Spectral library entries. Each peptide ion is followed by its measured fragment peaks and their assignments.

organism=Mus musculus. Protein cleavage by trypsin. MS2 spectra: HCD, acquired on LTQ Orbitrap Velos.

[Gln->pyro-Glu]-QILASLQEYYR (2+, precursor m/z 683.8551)
101.071	161 "imm(Q)"
102.056	101 "imm(E)"
110.072	227
116.071	87
120.081	301
129.102	273
136.076	534 "imm(Y)"
143.119	99
147.113	189
155.082	146
157.134	127 "int LA-28"
158.092	152 "y_1-17"
159.077	131 "int AS"
169.097	121
169.134	172
171.114	86
173.129	280 "int SL-28"
175.119	702 "y_1"
183.077	107
183.150	92
185.093	335
185.129	123 "int LA"
187.145	164
197.128	355 "a_2"
200.103	311
201.125	235 "int SL"
215.139	108
217.081	158
225.124	99 "b_2"
226.121	87
228.135	92
242.149	137 "int LQ"
248.161	107
254.149	262
256.129	564
258.109	127 "int QE"
268.165	102
272.166	144
298.138	191
310.214	184 "a_3"
321.155	182 "y_2-17"
327.165	361
338.206	1000 "b_3"
339.213	147
359.028	94
371.190	93 "int LQE"
383.205	104
409.244	151 "b_4"
426.233	113
478.269	134 "b_5-18"
484.215	245 "y_3-17"
496.273	101 "b_5"
501.243	383 "y_3"
630.288	363 "y_4"
729.365	104
740.349	88
741.323	198 "y_5-17"
743.409	180
758.346	587 "y_5"
871.431	394 "y_6"
958.461	791 "y_7"
1029.496	338 "y_8"
1030.484	155
1052.590	171
Match probability: 99%